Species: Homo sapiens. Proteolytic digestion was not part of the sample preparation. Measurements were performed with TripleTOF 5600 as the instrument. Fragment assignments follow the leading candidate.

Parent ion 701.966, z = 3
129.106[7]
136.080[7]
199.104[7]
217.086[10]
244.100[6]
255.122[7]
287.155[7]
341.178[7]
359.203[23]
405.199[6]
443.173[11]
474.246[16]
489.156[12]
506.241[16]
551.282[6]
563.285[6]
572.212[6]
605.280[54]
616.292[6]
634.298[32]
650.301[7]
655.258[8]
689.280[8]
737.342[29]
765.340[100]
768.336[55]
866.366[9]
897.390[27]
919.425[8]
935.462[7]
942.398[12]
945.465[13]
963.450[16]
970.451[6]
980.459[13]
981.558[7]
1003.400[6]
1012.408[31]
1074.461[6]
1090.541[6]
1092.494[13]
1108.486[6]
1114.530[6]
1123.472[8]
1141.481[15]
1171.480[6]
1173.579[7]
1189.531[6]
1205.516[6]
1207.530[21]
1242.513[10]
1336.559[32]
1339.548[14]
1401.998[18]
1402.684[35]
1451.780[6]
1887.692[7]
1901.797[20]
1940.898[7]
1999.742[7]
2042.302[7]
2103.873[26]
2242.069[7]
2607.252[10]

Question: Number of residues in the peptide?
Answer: Peptide length = 17 residues.

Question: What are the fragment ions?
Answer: 359.203: y3; 474.246: y4; 605.280: y5; 768.336: y6; 897.390: y7; 1012.408: y8; 1141.481: y9; 1242.513: y10; 1339.548: y11; 506.241: b4; 634.298: b5; 765.340: b6; 963.450: b8; 1092.494: b9; 1207.530: b10; 1336.559: b11; 1901.797: b15; 1123.472: y9-H2O; 616.292: b5-H2O; 1074.461: b9-H2O; 1189.531: b10-H2O; 942.398: b15-H2O 2+; 737.342: a6; 935.462: a8; 2103.873: precursor; 563.285: int. FRQM; 136.080: imm. Y

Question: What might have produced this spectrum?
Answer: DSFRQMPTEDEYMDRPS
Probability: 99%

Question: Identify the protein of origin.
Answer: Tumor necrosis factor receptor superfamily member 11A (TNFRSF11A, Q9Y6Q6), residues 338 to 354.

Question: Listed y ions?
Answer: y3, y4, y5, y6, y7, y8, y9, y10 and y11.

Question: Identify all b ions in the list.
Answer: b4, b5, b6, b8, b9, b10, b11 and b15.